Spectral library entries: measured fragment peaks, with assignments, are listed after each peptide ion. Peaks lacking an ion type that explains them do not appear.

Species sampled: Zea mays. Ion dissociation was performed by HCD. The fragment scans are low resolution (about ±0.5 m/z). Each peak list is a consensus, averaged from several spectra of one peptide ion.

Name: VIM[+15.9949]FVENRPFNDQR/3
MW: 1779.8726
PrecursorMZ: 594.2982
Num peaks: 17
157.18 5 y1-H2O
175.16 12 y1
185.19 56 a2
213.27 18 b2
285.26 6 y2-H2O
286.21 7 y2-NH3
303.21 100 y2
360.25 14 b3
523.83 24 y8(2+) or y12(3+)
637.99 39 y10(2+)
711.57 84 y11(2+)
739.98 8 b12(2+)
776.45 22 y6
777.43 9 y6 13C
785.08 84 y12(2+)
841.52 8 y13(2+)
849.60 5 b7
Estimated confidence: very strong, 99%

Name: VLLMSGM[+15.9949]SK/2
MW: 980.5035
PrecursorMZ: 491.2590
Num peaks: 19
147.17 3 y1
185.20 100 a2
213.19 60 b2
216.21 4 y2-H2O
217.20 12 y2-NH3
234.21 9 y2
326.29 8 b3
381.28 4 y3
438.28 10 y4
507.31 3 y5-H2O
525.36 44 y5
638.37 4 y6-H2O
656.40 50 y6
657.39 11 y6 13C
751.47 4 y7-H2O
769.48 62 y7
770.47 16 y7 13C
882.56 8 y8
883.56 3 y8 13C
Estimated confidence: very strong, 99%

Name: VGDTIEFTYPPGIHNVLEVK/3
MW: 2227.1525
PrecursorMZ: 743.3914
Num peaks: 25
136.01 15 imm. Y
147.17 7 y1
157.12 4 b2
228.21 7 y2-H2O
246.22 13 y2
272.22 9 b3
355.22 10 b4-H2O
358.35 4 y3-NH3
373.24 9 b4
458.33 7 a5
468.32 4 b5-H2O
553.57 14 y10(2+) or b10-H2O(2+)
602.08 100 y11(2+)
683.68 7 y12(2+)
701.55 5 y6
807.73 5 y14(2+)
838.57 8 y7
872.25 4 y15(2+)
1008.67 9 y9
1105.71 24 y10
1106.71 11 y10 13C
1184.73 4 y11-H2O
1202.77 55 y11
1203.77 26 y11 13C
1365.82 4 y12
Estimated confidence: very strong, 99%